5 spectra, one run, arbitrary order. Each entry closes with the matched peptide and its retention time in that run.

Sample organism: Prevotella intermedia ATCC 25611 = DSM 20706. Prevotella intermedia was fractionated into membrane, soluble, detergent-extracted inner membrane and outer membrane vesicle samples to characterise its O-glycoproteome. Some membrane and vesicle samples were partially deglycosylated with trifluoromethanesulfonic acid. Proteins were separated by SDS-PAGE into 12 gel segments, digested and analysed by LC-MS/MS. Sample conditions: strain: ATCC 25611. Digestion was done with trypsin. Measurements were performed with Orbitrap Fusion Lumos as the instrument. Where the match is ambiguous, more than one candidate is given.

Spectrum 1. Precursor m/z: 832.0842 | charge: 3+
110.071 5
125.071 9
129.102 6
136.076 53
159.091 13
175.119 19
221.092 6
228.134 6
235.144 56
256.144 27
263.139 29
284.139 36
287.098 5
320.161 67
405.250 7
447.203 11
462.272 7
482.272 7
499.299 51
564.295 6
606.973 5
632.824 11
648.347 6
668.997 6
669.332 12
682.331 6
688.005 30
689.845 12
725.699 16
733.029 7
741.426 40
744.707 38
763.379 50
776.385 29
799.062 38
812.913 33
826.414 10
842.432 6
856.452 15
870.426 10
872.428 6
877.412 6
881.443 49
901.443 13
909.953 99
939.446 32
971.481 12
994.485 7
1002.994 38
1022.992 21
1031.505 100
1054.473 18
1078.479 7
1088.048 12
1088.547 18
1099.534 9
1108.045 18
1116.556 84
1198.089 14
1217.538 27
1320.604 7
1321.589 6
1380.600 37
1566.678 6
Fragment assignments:
y1	175.119
y4	499.299
y6	741.426
y7	856.452
y8	971.481
y9^2+	564.295
y10^2+	632.824
y11^2+	689.845
y12^2+	763.379
y13^2+	812.913
y14^2+	881.443
y15^2+	909.953
y16^2+	1002.994
y17^2+	1031.505
y18^2+	1088.048
y18^3+	725.699
y19^3+	744.707
y20^2+	1198.089
y20^3+	799.062
b2	263.139
b3	320.161
b8	870.426
b10	1116.556
b15^2+	877.412
y4-NH3	482.272
y15-NH3^2+	901.443
y16-NH3^2+	994.485
y17-NH3^2+	1022.992
y19-NH3^2+	1108.045
a2	235.144
a8	842.432
precursor-NH3^3+	826.414
internal-YG	221.092
internal-IN	228.134
Imm-H	110.071
Imm-Y	136.076
Imm-W	159.091
y18^2+ iso1	1088.547
Best match: VYGLGWGHVFNHRDDLEPINR (firm, 99%)
Eluted at 52.6 min

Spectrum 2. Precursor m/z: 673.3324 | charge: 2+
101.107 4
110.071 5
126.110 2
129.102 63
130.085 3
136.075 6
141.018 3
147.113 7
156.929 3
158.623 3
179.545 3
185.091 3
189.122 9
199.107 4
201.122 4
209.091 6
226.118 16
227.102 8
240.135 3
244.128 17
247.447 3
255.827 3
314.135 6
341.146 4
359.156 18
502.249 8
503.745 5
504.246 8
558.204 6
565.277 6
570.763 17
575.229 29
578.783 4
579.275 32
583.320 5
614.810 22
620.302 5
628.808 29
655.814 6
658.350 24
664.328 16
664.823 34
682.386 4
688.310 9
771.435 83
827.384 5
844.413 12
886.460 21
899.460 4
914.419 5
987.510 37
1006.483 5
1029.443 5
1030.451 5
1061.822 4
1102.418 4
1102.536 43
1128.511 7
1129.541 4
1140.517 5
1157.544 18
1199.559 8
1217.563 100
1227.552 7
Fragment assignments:
y2	189.122
y5	502.249
y6	658.350
y7	771.435
y8	886.460
y9	987.510
y10	1102.536
y11	1217.563
b2	244.128
b3	359.156
b5	575.229
b6	688.310
b7	844.413
b10	1157.544
b10^2+	579.275
b11^2+	628.808
y11-H2O	1199.559
b2-H2O	226.118
b2-NH3	227.102
b3-H2O	341.146
b5-NH3	558.204
b7-NH3	827.384
b10-NH3	1140.517
b10-NH3^2+	570.763
a1	101.107
a10	1129.541
precursor-H2O^2+	664.328
precursor-NH3^2+	664.823
internal-PS	185.091
internal-PSE	314.135
Best match: KDDTDIRPSEVA (firm, 99%)
Eluted at 25.6 min

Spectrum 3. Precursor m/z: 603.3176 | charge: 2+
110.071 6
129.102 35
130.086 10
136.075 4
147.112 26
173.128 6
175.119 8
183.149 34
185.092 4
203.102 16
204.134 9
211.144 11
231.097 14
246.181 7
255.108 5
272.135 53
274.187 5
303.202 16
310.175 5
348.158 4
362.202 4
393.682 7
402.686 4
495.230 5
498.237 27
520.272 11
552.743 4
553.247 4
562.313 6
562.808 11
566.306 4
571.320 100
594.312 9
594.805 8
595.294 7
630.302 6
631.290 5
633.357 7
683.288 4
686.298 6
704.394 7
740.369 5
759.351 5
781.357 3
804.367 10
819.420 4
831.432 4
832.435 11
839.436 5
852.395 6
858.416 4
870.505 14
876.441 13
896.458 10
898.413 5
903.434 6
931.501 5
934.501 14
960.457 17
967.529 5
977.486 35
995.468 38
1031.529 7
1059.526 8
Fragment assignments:
y1	147.112
y2	246.181
y3	303.202
y9	934.501
b2	272.135
b7	804.367
b7^2+	402.686
b8	903.434
b9	960.457
b10	1059.526
y1-H2O	129.102
y1-NH3	130.086
y9-CH4SO	870.505
b2-NH3	255.108
b7-CH4SO	740.369
b7-H2O^2+	393.682
b8-CH4SO	839.436
b9-CH4SO	896.458
a10	1031.529
precursor-CH4SO^2+	571.320
precursor-H2O^2+	594.312
precursor-NH3^2+	594.805
Best match: RN[+0.9840]M[+15.9949]LNTGVGVK (firm, 99%)
Eluted at 23.6 min

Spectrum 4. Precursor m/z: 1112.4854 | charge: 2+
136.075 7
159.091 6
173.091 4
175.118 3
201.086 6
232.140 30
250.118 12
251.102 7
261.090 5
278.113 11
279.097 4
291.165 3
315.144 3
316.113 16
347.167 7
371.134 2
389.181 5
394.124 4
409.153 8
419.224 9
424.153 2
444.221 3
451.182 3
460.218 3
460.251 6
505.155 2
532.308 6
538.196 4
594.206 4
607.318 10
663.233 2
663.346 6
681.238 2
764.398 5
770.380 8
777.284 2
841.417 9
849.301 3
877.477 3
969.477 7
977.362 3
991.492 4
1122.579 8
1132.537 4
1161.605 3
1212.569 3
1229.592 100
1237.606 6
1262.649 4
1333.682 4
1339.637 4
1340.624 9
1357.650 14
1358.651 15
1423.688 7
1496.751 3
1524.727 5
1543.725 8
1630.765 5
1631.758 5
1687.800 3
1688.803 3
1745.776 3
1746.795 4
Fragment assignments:
y1	175.118
y2	232.140
y3	347.167
y4	460.251
y5	607.318
y6	770.380
y7	841.417
y8	969.477
y9	1132.537
y10	1229.592
y11	1357.650
y12	1543.725
y13	1630.765
y14	1745.776
b2	201.086
b3	316.113
b5	594.206
b6	681.238
y10-NH3	1212.569
y11-H2O	1339.637
y11-NH3	1340.624
b7-H2O	849.301
b8-H2O	977.362
a2	173.091
internal-DY-CO	251.102
internal-DY	279.097
internal-WQ	315.144
internal-QPY	389.181
internal-DYN[+0.9840]	394.124
internal-PYQA	460.218
Imm-Y	136.075
Imm-W	159.091
y11 iso1	1358.651
y13 iso1	1631.758
Best match: AEDYN[+0.9840]SWQPYQAYFLDGR (firm, 99%)
Eluted at 51.4 min

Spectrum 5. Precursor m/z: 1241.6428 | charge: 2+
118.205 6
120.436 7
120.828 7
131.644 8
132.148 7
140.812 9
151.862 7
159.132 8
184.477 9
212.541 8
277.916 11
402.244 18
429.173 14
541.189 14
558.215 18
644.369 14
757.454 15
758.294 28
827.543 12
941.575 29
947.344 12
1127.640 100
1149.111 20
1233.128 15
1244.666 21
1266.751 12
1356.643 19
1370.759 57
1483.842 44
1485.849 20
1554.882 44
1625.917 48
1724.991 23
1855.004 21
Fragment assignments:
y3	402.244
y5	644.369
y6	757.454
y8	941.575
y10	1127.640
y12	1370.759
y13	1483.842
y14	1554.882
y15	1625.917
y16	1724.991
b5	429.173
b6	558.215
b8	758.294
b6-NH3	541.189
precursor-NH3^2+	1233.128
Best match: DAGNAEAEVAALKN[+0.9840]GEALLLENLR (good, 85%)
Eluted at 58.2 min